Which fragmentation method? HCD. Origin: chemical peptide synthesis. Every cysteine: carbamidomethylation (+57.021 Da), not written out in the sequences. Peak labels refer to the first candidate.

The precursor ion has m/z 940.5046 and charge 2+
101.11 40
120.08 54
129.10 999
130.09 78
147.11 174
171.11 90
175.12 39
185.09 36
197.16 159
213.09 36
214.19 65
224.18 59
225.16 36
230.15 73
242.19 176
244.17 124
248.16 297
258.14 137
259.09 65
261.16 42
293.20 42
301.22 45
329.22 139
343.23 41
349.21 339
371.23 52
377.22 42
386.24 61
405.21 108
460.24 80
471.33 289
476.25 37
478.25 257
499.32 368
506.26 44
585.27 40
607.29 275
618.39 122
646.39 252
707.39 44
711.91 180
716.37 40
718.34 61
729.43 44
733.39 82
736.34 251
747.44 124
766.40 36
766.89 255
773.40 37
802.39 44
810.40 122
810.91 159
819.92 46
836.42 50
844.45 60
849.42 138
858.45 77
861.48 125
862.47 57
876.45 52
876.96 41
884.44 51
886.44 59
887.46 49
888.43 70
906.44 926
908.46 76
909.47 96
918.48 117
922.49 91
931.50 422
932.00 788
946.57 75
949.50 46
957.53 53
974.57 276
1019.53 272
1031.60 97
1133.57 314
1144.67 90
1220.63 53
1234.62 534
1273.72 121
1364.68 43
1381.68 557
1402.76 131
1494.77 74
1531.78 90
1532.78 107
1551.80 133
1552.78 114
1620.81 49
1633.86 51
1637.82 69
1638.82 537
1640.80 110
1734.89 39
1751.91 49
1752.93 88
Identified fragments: a1 at 101.11, Imm-F at 120.08, y1-H2O at 129.10, y1-NH3 at 130.09, y1 at 147.11, internal GL at 171.11, a2 at 214.19, b2-H2O at 224.18, b2-NH3 at 225.16, y2-H2O at 230.15, b2 at 242.19, y2 at 248.16, internal ISG at 258.14, internal EE at 259.09, internal LF at 261.16, a3 at 301.22, b3 at 329.22, y3 at 349.21, internal ISGL at 371.23, b4 at 386.24, internal SGLF at 405.21, y4-H2O at 460.24, a5 at 471.33, internal LFTN at 476.25, y4 at 478.25, b5 at 499.32, y5 at 607.29, a6 at 618.39, b6 at 646.39, b7-H2O at 729.43, y6 at 736.34, b7 at 747.44, b14 2+ at 766.40, y15-H2O 2+ at 810.91, y15 2+ at 819.92, b8-NH3 at 844.45, y7 at 849.42, b16-H2O 2+ at 858.45, b8 at 861.48, y16 2+ at 876.45, y8-H2O at 888.43, y8 at 906.44, p-H2O 2+ at 931.50, p-NH3 2+ at 932.00, a9 at 946.57, b9-NH3 at 957.53, b9 at 974.57, y9 at 1019.53, y10 at 1133.57, b11 at 1144.67, y11 at 1234.62, b12 at 1273.72, y12 at 1381.68, b13 at 1402.76, y13 at 1494.77, y14 at 1551.80, y15-H2O at 1620.81, y15 at 1638.82, y16-NH3 at 1734.89, y16 at 1751.91, y16 isotope at 1752.93
Proposed peptide: KISGLFTNIGLEEETTK 0.99
Molecular formula: C83H138N20O29 | Theoretical neutral mass: 1878.9939 Da | Backbone bonds with an ion: 16 of 16